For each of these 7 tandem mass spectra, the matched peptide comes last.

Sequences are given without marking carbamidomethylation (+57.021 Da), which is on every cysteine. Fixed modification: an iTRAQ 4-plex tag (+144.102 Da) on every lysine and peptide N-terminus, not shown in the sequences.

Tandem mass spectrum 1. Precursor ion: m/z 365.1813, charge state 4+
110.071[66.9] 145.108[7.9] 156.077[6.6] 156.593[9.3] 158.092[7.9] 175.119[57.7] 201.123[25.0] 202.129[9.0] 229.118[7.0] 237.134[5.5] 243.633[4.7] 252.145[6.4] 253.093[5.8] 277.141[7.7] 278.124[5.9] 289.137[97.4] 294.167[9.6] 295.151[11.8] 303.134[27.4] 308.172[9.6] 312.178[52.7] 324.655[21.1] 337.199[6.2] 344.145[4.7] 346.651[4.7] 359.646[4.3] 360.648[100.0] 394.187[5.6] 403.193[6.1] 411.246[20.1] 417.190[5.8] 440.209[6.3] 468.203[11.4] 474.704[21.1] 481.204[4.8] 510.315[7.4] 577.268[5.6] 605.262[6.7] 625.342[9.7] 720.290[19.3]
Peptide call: YCHDLDVVHR (99%)
Annotated peaks:
m/z 110.071: Imm-H
m/z 145.108: cleaved tag
m/z 156.593: y2++
m/z 158.092: y1-NH3
m/z 175.119: y1
m/z 201.123: int(DL-CO)
m/z 229.118: int(DL)
m/z 237.134: int(VH)
m/z 253.093: int(HD)
m/z 294.167: y2-H2O
m/z 295.151: y2-NH3
m/z 303.134: b3++
m/z 308.172: b1
m/z 312.178: y2
m/z 344.145: int(DLD)
m/z 360.648: b4++
m/z 411.246: y3
m/z 417.190: b5++
m/z 440.209: a2
m/z 468.203: b2
m/z 474.704: b6++
m/z 481.204: int(HDLD)
m/z 510.315: y4
m/z 577.268: a3
m/z 605.262: b3
m/z 625.342: y5
m/z 720.290: b4

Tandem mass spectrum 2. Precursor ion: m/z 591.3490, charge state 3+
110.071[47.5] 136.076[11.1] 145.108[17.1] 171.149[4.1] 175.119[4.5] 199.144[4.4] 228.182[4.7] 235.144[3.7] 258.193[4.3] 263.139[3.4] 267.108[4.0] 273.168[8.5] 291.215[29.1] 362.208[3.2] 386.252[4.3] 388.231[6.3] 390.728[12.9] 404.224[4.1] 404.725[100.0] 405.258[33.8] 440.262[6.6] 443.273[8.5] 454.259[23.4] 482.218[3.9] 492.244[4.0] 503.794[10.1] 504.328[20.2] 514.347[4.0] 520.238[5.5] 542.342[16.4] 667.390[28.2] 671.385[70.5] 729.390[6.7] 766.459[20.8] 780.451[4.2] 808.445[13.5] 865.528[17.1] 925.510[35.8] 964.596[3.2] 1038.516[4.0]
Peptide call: QIGVEHVVVYVNK (99%)
Annotated peaks:
m/z 110.071: Imm-H
m/z 136.076: Imm-Y
m/z 145.108: cleaved tag
m/z 171.149: int(VV-CO)
m/z 199.144: int(VV)
m/z 235.144: int(VY-CO)
m/z 263.139: int(VY)
m/z 267.108: int(EH)
m/z 273.168: b1
m/z 291.215: y1
m/z 362.208: int(VVY)
m/z 386.252: b2
m/z 388.231: y2-NH3
m/z 404.725: b6++
m/z 405.258: y2
m/z 443.273: b3
m/z 454.259: b7++
m/z 503.794: b8++
m/z 504.328: y3
m/z 514.347: a4
m/z 542.342: b4
m/z 667.390: y4
m/z 671.385: b5
m/z 766.459: y5
m/z 780.451: a6
m/z 808.445: b6
m/z 865.528: y6
m/z 964.596: y7

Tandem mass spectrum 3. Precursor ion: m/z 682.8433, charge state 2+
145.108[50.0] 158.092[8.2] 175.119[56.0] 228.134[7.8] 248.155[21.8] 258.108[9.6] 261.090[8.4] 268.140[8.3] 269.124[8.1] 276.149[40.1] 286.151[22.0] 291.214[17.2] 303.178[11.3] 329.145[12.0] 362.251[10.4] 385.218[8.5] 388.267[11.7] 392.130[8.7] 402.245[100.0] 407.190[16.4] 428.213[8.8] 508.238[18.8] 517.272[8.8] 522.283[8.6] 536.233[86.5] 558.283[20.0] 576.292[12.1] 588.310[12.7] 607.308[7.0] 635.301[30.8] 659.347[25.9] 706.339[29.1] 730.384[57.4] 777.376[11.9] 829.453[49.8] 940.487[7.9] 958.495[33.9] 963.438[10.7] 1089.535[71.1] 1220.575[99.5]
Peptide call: MMEVAAADVQR (99%)
Annotated peaks:
m/z 145.108: cleaved tag
m/z 158.092: y1-NH3
m/z 175.119: y1
m/z 228.134: int(VQ)
m/z 248.155: a1
m/z 258.108: int(AAD)
m/z 261.090: int(ME)
m/z 276.149: b1
m/z 286.151: y2-NH3
m/z 303.178: y2
m/z 329.145: int(AAAD)
m/z 385.218: y3-NH3
m/z 402.245: y3
m/z 407.190: b2
m/z 508.238: a3
m/z 517.272: y4
m/z 536.233: b3
m/z 588.310: y5
m/z 607.308: a4
m/z 635.301: b4
m/z 659.347: y6
m/z 706.339: b5
m/z 730.384: y7
m/z 777.376: b6
m/z 829.453: y8
m/z 940.487: y9-H2O
m/z 958.495: y9
m/z 963.438: b8
m/z 1089.535: y10

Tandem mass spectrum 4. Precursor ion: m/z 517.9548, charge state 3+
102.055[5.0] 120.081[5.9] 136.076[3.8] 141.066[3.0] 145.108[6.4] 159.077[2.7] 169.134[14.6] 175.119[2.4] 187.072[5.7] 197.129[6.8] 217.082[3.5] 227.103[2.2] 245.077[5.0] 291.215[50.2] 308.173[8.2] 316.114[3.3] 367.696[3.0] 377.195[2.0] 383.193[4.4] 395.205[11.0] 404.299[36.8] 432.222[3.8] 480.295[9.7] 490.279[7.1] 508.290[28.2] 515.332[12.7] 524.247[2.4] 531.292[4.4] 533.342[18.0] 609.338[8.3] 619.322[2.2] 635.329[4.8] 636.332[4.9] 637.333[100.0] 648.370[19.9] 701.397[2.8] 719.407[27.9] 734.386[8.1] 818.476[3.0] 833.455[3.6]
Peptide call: YSLEPVADELK (99%)
Annotated peaks:
m/z 102.055: Imm-E
m/z 136.076: Imm-Y
m/z 145.108: cleaved tag
m/z 159.077: int(AD-CO)
m/z 169.134: int(PV-CO)
m/z 187.072: int(AD)
m/z 197.129: int(PV)
m/z 217.082: int(DE-CO)
m/z 227.103: int(EP)
m/z 245.077: int(DE)
m/z 291.215: y1
m/z 308.173: b1
m/z 316.114: int(ADE)
m/z 377.195: b2-H2O
m/z 383.193: int(PVAD)
m/z 395.205: b2
m/z 404.299: y2
m/z 480.295: a3
m/z 490.279: b3-H2O
m/z 508.290: b3
m/z 515.332: y3-H2O
m/z 533.342: y3
m/z 609.338: a4
m/z 619.322: b4-H2O
m/z 637.333: b4
m/z 648.370: y4
m/z 701.397: y5-H2O
m/z 719.407: y5
m/z 734.386: b5
m/z 818.476: y6
m/z 833.455: b6

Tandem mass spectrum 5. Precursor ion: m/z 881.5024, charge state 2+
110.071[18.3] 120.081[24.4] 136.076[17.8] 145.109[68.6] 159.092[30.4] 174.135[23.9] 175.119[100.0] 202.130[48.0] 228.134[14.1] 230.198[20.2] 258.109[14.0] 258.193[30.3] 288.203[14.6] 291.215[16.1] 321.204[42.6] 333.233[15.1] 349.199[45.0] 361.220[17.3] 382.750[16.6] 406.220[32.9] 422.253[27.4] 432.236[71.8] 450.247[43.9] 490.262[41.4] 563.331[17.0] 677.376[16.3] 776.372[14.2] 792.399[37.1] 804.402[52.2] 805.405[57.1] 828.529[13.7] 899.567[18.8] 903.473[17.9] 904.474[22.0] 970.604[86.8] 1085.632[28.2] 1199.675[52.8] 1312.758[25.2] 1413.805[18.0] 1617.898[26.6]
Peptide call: GFTLNDAANSLLIIR (99%)
Annotated peaks:
m/z 120.081: Imm-F
m/z 145.109: cleaved tag
m/z 174.135: a1
m/z 175.119: y1
m/z 202.130: b1
m/z 228.134: int(LN)
m/z 258.109: int(DAA)
m/z 288.203: y2
m/z 321.204: a2
m/z 349.199: b2
m/z 422.253: a3
m/z 432.236: b3-H2O
m/z 450.247: b3
m/z 563.331: b4
m/z 677.376: b5
m/z 792.399: b6
m/z 828.529: y7
m/z 899.567: y8
m/z 970.604: y9
m/z 1085.632: y10
m/z 1199.675: y11
m/z 1312.758: y12
m/z 1413.805: y13

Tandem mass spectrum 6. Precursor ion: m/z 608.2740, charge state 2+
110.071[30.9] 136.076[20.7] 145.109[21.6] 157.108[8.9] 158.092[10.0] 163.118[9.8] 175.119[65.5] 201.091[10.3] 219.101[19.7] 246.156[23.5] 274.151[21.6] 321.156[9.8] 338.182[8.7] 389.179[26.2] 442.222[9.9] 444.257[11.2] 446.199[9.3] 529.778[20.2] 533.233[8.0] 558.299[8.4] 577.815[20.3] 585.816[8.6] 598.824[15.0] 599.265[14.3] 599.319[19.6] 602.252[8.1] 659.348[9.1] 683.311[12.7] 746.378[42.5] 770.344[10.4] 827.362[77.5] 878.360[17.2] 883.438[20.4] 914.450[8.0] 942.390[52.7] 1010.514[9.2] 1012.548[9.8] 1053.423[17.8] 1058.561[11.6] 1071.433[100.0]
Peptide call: EDGSSSGNYR (99%)
Annotated peaks:
m/z 136.076: Imm-Y
m/z 145.109: cleaved tag
m/z 157.108: y1-H2O
m/z 158.092: y1-NH3
m/z 175.119: y1
m/z 246.156: a1
m/z 274.151: b1
m/z 321.156: y2-NH3
m/z 338.182: y2
m/z 389.179: b2
m/z 446.199: b3
m/z 533.233: b4
m/z 599.265: precursor-H2O++
m/z 602.252: b5-H2O
m/z 683.311: y6
m/z 770.344: y7
m/z 827.362: y8
m/z 878.360: b8
m/z 942.390: y9

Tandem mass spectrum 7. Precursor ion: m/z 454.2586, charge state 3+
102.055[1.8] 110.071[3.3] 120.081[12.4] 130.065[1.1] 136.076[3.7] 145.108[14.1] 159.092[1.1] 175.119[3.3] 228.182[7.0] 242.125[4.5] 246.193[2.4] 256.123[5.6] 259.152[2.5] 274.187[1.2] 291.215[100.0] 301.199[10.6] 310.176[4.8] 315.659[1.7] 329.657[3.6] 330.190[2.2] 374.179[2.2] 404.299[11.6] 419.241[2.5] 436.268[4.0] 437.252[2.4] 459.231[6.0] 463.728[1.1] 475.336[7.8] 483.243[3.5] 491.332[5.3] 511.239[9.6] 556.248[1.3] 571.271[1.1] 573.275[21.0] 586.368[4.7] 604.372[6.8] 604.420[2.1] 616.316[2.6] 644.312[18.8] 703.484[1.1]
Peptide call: NAENAIEALK (99%)
Annotated peaks:
m/z 102.055: Imm-E
m/z 145.108: cleaved tag
m/z 259.152: b1
m/z 274.187: y1-NH3
m/z 291.215: y1
m/z 330.190: b2
m/z 404.299: y2
m/z 459.231: b3
m/z 475.336: y3
m/z 556.248: b4-NH3
m/z 573.275: b4
m/z 586.368: y4-H2O
m/z 616.316: a5
m/z 644.312: b5

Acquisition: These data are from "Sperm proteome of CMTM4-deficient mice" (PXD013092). The sample was prepared from Mus musculus. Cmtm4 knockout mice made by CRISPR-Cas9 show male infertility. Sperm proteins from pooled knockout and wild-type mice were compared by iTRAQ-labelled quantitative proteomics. Conditions of this sample: material: sperm; itraq mix: Cmtm4 knockout and wild type. The protease used was trypsin. Tandem mass spectra were obtained on Q Exactive.